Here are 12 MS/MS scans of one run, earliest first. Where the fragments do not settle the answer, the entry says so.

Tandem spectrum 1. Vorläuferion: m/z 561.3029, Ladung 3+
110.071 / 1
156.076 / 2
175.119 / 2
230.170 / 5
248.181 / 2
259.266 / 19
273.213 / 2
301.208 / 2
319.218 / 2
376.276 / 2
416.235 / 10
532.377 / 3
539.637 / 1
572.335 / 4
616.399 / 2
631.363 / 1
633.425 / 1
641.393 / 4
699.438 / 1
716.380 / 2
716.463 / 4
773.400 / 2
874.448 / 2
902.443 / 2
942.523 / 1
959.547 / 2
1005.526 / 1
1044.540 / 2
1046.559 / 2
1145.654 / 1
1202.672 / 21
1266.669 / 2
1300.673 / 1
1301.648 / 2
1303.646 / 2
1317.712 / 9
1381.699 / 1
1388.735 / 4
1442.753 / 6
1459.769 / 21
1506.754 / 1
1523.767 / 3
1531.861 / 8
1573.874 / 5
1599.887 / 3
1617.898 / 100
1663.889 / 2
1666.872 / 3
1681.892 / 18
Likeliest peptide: [TMT6plex]-AN[Deamidated]GSVGGEM[Oxidation]TK[TMT6plex]R - 90%
PTMs: a TMT 6/10/11-plex tag on the N-terminus, deamidation on N2, oxidation on M9 and a TMT 6/10/11-plex tag on K11; Species: Bacillus subtilis
Assignments: 175.119 (y1), 230.170 (intact tag), 273.213 (a1), 301.208 (b1), 416.235 (b2), 532.377 (y2), 616.399 (y3-NH3), 633.425 (y3), 716.380 (b6), 716.463 (y4-CH4SO), 773.400 (b7), 874.448 (a8), 902.443 (b8), 959.547 (y7-CH4SO), 1145.654 (y9-CH4SO), 1202.672 (y10-CH4SO), 1266.669 (y10), 1381.699 (y11), 1681.892 (p)

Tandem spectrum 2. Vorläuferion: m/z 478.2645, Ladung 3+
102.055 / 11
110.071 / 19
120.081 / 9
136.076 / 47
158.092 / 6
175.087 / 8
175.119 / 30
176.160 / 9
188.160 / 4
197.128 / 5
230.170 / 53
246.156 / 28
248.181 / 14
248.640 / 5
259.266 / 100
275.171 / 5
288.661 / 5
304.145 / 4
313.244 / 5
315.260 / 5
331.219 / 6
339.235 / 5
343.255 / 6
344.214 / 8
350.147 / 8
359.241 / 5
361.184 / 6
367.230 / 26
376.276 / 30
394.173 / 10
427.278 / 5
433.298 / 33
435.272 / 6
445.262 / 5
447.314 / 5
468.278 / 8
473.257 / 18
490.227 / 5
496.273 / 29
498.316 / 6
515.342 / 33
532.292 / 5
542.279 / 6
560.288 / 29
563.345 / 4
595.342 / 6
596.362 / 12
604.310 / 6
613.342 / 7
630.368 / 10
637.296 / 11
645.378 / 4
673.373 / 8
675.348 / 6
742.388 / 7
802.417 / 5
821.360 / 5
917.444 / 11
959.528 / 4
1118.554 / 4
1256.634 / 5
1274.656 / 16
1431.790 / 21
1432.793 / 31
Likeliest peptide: [TMT6plex]-NESLEDALRR isolated at M+1 - 99%
PTMs: a TMT 6/10/11-plex tag on the N-terminus; Species: Bacillus subtilis
Assignments: 102.055 (immonium E), 158.092 (y1-NH3), 175.119 (y1), 230.170 (intact tag), 331.219 (y2), 344.214 (b1), 427.278 (y3-NH3), 445.262 (a2), 473.257 (b2), 498.316 (y4-NH3), 515.342 (y4), 532.292 (a3), 542.279 (b3-H2O), 560.288 (b3), 613.342 (y5-NH3), 630.368 (y5), 645.378 (a4), 673.373 (b4), 742.388 (y6-NH3), 802.417 (b5), 917.444 (b6), 959.528 (y8)

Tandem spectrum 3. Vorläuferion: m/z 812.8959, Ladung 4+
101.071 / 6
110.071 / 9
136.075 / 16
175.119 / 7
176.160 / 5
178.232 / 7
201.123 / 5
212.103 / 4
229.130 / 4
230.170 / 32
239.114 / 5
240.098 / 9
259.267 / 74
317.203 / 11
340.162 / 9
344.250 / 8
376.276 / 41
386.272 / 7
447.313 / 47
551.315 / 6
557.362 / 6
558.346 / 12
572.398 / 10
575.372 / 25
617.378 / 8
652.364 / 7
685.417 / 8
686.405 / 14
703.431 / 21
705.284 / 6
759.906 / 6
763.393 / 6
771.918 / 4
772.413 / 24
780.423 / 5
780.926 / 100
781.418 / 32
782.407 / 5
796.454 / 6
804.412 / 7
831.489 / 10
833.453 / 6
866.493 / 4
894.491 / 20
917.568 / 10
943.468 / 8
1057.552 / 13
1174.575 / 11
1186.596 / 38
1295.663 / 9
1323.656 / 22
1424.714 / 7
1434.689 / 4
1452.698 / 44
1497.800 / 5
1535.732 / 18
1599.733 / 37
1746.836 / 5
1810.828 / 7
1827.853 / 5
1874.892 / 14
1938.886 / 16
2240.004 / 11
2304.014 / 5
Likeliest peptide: [TMT6plex]-SPHTEIYEHEM[Oxidation]PGGQYSN[Deamidated]LQQQAK[TMT6plex] isolated at M+1 - 80%; or [TMT6plex]-SPHTEIYEHEM[Oxidation]PGGQ[Deamidated]YSN[Deamidated]LQQQAK[TMT6plex] - 5%; or none of these - 15%
Species: Bacillus subtilis
Assignments under the best match: 101.071 (immonium Q), 110.071 (immonium H), 136.075 (immonium Y), 212.103 (int(PGG)), 230.170 (intact tag), 239.114 (int(HT)), 317.203 (b1), 340.162 (int(PGGQ)), 376.276 (y1), 447.313 (y2), 551.315 (b3), 557.362 (y3-H2O), 558.346 (y3-NH3), 575.372 (y3), 652.364 (b4), 685.417 (y4-H2O), 686.405 (y4-NH3), 703.431 (y4), 763.393 (b5-H2O), 831.489 (y5), 866.493 (a6), 894.491 (b6), 1057.552 (b7), 1186.596 (b8), 1295.663 (a9), 1323.656 (b9), 1434.689 (b10-H2O), 1452.698 (b10), 1535.732 (b11-CH4SO), 1599.733 (b11), 1746.836 (b14-CH4SO), 1810.828 (b14), 1874.892 (b15-CH4SO), 1938.886 (b15), 2240.004 (b18-CH4SO), 2304.014 (b18)

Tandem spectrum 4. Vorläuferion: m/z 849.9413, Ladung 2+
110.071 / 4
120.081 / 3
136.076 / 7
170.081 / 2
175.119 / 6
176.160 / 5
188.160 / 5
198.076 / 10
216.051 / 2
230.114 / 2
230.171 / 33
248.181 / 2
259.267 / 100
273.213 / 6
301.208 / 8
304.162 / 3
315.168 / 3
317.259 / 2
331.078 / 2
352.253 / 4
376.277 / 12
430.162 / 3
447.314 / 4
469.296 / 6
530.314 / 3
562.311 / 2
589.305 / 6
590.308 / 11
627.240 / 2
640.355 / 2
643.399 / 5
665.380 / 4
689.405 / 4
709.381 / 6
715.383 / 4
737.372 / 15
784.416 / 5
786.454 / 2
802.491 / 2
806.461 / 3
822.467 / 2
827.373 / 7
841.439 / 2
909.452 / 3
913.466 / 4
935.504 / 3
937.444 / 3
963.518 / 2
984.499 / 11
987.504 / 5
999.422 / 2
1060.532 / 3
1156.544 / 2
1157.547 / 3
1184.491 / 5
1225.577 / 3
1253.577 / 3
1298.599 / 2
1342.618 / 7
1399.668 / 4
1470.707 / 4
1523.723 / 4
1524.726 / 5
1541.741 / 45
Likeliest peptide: [TMT6plex]-ALEGDAEWEAK[TMT6plex] and a sodium ion in place of a proton (+21.982 Da), position not fixed by the fragments - 40%; or none of these - 60%
Assignments: 230.171 (intact tag), 273.213 (a1), 301.208 (b1), 376.277 (y1), 447.314 (y2), 715.383 (b5), 909.452 (a7), 913.466 (y5), 937.444 (b7), 984.499 (y6), 1156.544 (y8), 1157.547 (y8 M+1)

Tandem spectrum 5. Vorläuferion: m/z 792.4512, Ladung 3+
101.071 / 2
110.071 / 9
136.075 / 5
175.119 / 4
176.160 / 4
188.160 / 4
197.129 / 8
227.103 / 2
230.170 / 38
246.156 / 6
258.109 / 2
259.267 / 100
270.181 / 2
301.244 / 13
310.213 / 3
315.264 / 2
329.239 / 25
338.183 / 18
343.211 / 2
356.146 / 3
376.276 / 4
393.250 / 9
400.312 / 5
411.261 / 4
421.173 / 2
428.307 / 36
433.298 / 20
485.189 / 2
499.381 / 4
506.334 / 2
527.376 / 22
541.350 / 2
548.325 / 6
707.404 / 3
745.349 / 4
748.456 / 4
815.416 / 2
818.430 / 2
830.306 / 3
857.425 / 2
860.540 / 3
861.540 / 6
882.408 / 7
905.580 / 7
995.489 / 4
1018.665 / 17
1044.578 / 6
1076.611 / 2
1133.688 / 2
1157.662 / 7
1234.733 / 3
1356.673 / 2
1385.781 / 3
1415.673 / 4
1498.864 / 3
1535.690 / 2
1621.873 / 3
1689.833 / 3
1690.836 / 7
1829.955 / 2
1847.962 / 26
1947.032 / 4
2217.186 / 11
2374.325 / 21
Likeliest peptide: [TMT6plex]-VVVPEEEETDIK[TMT6plex]N[Deamidated]GK[TMT6plex] isolated at M+1 - 65%; or none of these - 35%
Assignments: 230.170 (intact tag), 301.244 (a1), 329.239 (b1), 356.146 (int(PEE)), 376.276 (y1), 400.312 (a2), 428.307 (b2), 433.298 (y2), 485.189 (int(PEEE)), 499.381 (a3), 527.376 (b3), 548.325 (y3), 905.580 (y4), 1018.665 (y5), 1133.688 (y6), 1234.733 (y7), 1356.673 (b10), 1621.873 (y10), 1829.955 (y12-H2O), 1847.962 (y12), 1947.032 (y13), 2374.325 (p)

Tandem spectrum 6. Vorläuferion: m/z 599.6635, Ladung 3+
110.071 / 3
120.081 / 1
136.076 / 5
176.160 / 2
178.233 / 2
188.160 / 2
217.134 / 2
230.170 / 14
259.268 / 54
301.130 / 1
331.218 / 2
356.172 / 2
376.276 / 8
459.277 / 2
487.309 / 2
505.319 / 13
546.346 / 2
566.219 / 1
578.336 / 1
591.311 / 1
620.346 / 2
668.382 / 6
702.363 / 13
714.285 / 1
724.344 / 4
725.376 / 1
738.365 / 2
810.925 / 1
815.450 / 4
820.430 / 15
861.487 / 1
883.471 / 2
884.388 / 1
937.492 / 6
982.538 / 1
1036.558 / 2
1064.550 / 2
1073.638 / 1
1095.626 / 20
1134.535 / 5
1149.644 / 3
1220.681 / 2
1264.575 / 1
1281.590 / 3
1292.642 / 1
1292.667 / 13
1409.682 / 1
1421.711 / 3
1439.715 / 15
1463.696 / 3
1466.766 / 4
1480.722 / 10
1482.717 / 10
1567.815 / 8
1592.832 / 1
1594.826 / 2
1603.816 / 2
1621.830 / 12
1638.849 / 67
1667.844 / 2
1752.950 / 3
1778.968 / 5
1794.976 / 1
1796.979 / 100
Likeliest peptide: unidentified

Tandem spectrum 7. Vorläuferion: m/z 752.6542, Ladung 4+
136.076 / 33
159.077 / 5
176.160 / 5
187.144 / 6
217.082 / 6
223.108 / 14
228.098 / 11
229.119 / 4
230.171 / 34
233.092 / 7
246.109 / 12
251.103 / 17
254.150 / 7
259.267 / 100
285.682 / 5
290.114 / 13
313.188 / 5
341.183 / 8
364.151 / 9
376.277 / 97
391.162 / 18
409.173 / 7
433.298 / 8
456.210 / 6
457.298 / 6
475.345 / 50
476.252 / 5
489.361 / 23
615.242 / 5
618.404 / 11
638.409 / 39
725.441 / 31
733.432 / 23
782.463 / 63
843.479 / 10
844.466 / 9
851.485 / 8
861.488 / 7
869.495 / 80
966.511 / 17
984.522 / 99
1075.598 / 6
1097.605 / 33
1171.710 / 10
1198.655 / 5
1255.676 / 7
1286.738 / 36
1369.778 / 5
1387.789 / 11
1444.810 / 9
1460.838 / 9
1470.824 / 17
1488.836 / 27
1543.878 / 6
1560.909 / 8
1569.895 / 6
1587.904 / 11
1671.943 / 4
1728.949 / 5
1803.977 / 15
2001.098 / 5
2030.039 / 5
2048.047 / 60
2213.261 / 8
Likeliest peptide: [TMT6plex]-GLGIEK[TMT6plex]DDTTVTDEDVQN[Deamidated]ELK[TMT6plex] - 99%
PTMs: a TMT 6/10/11-plex tag on the N-terminus, a TMT 6/10/11-plex tag on K6, deamidation on N18 and a TMT 6/10/11-plex tag on K21; Species: Bacillus subtilis
Assignments: 230.171 (intact tag), 376.277 (y1), 457.298 (b3), 489.361 (y2), 618.404 (y3), 733.432 (y4), 843.479 (y5-H2O), 844.466 (y5-NH3), 861.488 (y5), 1171.710 (b7), 1286.738 (b8), 1369.778 (b9-H2O), 1387.789 (b9), 1460.838 (a10), 1470.824 (b10-H2O), 1488.836 (b10), 1569.895 (b11-H2O), 1587.904 (b11), 1803.977 (b13), 2030.039 (b15-H2O), 2048.047 (b15)

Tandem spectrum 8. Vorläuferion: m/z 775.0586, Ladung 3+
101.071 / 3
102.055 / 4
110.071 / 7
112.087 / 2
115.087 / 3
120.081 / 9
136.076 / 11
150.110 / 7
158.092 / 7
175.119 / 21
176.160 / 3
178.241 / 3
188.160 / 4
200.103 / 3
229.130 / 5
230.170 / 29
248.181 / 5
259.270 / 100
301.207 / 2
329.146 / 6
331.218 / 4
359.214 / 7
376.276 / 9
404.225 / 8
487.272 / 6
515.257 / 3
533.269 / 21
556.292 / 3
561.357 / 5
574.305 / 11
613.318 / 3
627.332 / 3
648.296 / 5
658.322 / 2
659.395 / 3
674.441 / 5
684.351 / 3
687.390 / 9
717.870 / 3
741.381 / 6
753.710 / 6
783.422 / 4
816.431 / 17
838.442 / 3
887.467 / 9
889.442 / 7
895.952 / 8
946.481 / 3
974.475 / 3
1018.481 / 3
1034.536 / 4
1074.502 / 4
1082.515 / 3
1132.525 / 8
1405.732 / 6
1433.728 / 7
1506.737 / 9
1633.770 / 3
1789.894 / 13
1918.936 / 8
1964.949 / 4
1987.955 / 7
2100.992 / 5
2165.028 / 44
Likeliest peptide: [TMT6plex]-EQSIEAFRNEIQDESAAR isolated at M+1 - 99%
PTMs: a TMT 6/10/11-plex tag on the N-terminus; Species: Bacillus subtilis
Assignments: 101.071 (immonium Q), 102.055 (immonium E), 112.087 (immonium R-NH3), 120.081 (immonium F), 158.092 (y1-NH3), 175.119 (y1), 229.130 (y2-NH3), 230.170 (intact tag), 331.218 (a1), 359.214 (b1), 404.225 (y4), 487.272 (b2), 515.257 (y5-H2O), 533.269 (y5), 556.292 (b3-H2O), 574.305 (b3), 648.296 (y6), 659.395 (a4), 687.390 (b4), 816.431 (b5), 887.467 (b6), 889.442 (y8), 1018.481 (y9), 1034.536 (b7), 1132.525 (y10), 1405.732 (a10), 1433.728 (b10), 1506.737 (y13), 1789.894 (b13), 1918.936 (b14), 1987.955 (b15-H2O)

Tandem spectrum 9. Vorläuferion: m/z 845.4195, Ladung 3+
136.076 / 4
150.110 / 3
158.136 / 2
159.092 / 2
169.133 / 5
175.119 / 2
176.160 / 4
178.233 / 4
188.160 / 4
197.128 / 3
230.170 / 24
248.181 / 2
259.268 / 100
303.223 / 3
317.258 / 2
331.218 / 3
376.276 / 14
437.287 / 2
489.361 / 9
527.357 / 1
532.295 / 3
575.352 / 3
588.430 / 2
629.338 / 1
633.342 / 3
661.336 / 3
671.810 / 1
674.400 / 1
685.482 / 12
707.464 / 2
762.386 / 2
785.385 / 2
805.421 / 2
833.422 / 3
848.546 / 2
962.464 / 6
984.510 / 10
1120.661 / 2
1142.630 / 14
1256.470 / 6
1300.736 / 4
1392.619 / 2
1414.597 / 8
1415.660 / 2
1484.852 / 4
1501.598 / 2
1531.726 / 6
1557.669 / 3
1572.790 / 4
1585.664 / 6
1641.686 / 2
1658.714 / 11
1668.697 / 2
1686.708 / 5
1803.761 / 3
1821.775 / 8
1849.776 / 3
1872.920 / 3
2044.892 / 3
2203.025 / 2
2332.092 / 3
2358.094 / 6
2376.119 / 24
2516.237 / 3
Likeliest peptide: [TMT6plex]-TSNETAEWEDGNTYPVIK[TMT6plex] + a sodium ion in place of a proton (+21.982 Da) (site open) - 90%
Species: Bacillus subtilis
Assignments: 136.076 (immonium Y), 159.092 (immonium W), 230.170 (intact tag), 303.223 (a1), 331.218 (b1), 376.276 (y1), 489.361 (y2), 532.295 (b3), 588.430 (y3), 629.338 (y9(2+)), 633.342 (a4), 661.336 (b4), 685.482 (y4), 762.386 (b5), 833.422 (b6), 848.546 (y5), 962.464 (b7), 1120.661 (y8), 1414.597 (b10), 1557.669 (a12), 1572.790 (y11), 1585.664 (b12), 1658.714 (a13), 1668.697 (b13-H2O), 1686.708 (b13), 1821.775 (a14), 1849.776 (b14)

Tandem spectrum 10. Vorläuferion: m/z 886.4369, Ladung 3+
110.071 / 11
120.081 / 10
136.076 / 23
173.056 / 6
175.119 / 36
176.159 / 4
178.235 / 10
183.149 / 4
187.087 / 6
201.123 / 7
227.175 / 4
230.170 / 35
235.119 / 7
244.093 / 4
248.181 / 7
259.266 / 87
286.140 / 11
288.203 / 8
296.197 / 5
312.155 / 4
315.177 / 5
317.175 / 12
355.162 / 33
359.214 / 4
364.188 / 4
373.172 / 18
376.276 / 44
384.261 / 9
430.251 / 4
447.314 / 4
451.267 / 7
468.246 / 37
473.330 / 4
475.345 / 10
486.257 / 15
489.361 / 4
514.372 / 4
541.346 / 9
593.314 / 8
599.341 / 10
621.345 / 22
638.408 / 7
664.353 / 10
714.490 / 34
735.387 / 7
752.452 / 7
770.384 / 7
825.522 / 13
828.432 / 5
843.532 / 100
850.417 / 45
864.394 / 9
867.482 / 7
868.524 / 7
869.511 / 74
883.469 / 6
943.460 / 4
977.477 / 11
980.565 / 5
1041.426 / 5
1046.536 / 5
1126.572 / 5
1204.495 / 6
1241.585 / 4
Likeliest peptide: [TMT6plex]-EAYAADITYSTNNELGFDYLR isolated at M+2 - 90%; or [TMT6plex]-EAYAADITYSTN[Deamidated]NELGFDYLR isolated at M+1 - 5%
The extra dalton could be deamidation or an isotope peak.
PTMs: a TMT 6/10/11-plex tag on the N-terminus; Species: Bacillus subtilis
Assignments under the best match: 120.081 (immonium F), 136.076 (immonium Y), 175.119 (y1), 230.170 (intact tag), 288.203 (y2), 359.214 (b1), 430.251 (b2), 451.267 (y3), 593.314 (b3), 664.353 (b4), 735.387 (b5), 770.384 (y6), 850.417 (b6), 883.469 (y7), 1046.536 (b8-H2O)

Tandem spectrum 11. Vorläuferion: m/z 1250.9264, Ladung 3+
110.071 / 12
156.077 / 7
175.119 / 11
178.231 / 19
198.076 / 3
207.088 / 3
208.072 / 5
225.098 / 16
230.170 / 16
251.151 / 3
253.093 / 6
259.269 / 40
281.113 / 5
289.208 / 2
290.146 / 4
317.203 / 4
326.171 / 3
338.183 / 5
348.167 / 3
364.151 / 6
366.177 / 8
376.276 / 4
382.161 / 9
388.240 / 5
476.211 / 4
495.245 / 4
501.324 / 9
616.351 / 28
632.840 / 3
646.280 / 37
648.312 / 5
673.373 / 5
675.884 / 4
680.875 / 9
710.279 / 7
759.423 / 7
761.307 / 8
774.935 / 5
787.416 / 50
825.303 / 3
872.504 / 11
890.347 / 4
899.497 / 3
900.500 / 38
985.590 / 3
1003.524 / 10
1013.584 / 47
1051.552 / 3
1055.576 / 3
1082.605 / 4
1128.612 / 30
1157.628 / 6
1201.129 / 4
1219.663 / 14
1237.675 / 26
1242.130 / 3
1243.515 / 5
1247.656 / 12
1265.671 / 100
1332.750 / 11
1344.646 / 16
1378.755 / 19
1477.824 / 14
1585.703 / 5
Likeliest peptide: [TMT6plex]-SALDGNLLN[Deamidated]HLVAFENYPLDQELEN[Deamidated]GSM[Oxidation]EDR - 98%
PTMs: a TMT 6/10/11-plex tag on the N-terminus, deamidation on N9, deamidation on N25 and oxidation on M28; Species: Bacillus subtilis
Assignments: 110.071 (immonium H), 175.119 (y1), 225.098 (int(N[Deamidated]H-CO)), 230.170 (intact tag), 251.151 (int(HL)), 253.093 (int(N[Deamidated]H)), 289.208 (a1), 290.146 (y2), 317.203 (b1), 326.171 (int(PLD)), 366.177 (int(LN[Deamidated]H)), 388.240 (b2), 501.324 (b3), 616.351 (b4), 646.280 (y6-CH4SO), 673.373 (b5), 680.875 (b11-H2O(2+)), 710.279 (y6), 759.423 (a6), 761.307 (y7-CH4SO), 774.935 (b13(2+)), 787.416 (b6), 825.303 (y7), 872.504 (a7), 890.347 (y8-CH4SO), 900.500 (b7), 985.590 (a8), 1013.584 (b8), 1051.552 (b17(2+)), 1128.612 (b9), 1237.675 (a10), 1247.656 (b10-H2O), 1265.671 (b10), 1378.755 (b11), 1477.824 (b12), 1585.703 (y14-CH4SO)

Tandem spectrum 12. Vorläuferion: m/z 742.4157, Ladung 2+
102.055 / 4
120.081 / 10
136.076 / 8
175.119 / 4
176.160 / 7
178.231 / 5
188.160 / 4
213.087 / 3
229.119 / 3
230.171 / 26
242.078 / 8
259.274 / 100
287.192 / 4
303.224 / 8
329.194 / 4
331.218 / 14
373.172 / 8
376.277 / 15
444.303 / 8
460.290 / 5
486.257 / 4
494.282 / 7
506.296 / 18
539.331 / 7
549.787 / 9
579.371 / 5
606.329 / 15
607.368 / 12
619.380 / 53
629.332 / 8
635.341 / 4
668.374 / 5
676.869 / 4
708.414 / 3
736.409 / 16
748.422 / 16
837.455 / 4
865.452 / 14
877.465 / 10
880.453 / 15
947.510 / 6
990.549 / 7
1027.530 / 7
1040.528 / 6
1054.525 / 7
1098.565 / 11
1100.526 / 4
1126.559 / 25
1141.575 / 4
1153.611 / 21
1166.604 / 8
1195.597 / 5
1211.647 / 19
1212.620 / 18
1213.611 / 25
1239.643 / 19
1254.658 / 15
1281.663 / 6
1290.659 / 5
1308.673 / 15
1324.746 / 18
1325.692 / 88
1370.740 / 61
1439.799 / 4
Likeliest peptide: not identified

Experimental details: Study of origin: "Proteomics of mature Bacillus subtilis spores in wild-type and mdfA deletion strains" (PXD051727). The sample was sourced from Bacillus subtilis PY79. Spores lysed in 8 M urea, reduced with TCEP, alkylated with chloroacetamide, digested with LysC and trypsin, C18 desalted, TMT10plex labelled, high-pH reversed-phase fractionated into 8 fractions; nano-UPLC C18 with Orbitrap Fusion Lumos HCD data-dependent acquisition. Sample details: strain: PY79; material: mature spores; extract: high pH reversed-phase peptide fraction; fraction: 2. Digestion of the proteins employed trypsin.